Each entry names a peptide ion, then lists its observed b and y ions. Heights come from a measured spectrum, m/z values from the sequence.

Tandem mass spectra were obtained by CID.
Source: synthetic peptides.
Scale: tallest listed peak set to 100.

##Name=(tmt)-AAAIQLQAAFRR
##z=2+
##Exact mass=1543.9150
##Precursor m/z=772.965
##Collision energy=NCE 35
#ProductMz;rel_int (%);assignment
1370.811;100.0;b11
685.909;85.0;b11(2+)
443.282;30.0;b3
684.424;30.0;b5
556.366;24.0;b4
372.244;20.0;b2
301.207;18.0;b1
1214.709;17.0;b10
925.567;16.0;b7
797.508;15.0;b6
996.604;15.0;b8
1067.641;15.0;b9
587.346;10.0;y10(2+)
748.421;10.0;y6
989.564;9.0;y8
549.326;8.0;y4
620.363;8.0;y5
861.505;7.0;y7
331.220;5.0;y2
551.828;4.0;y9(2+)
1102.648;4.0;y9
1173.685;3.0;y10
1244.722;3.0;y11
495.286;2.0;y8(2+)
622.865;2.0;y11(2+)
478.288;1.0;y3
$$$$

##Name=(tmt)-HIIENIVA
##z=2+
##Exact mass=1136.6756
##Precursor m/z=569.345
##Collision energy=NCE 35
#ProductMz;rel_int (%);assignment
475.287;100.0;b6(2+)
524.821;68.0;b7(2+)
418.745;26.0;b5(2+)
949.567;9.0;b6
836.483;3.0;b5
189.123;2.0;y2
593.397;2.0;b3
722.440;2.0;b4
$$$$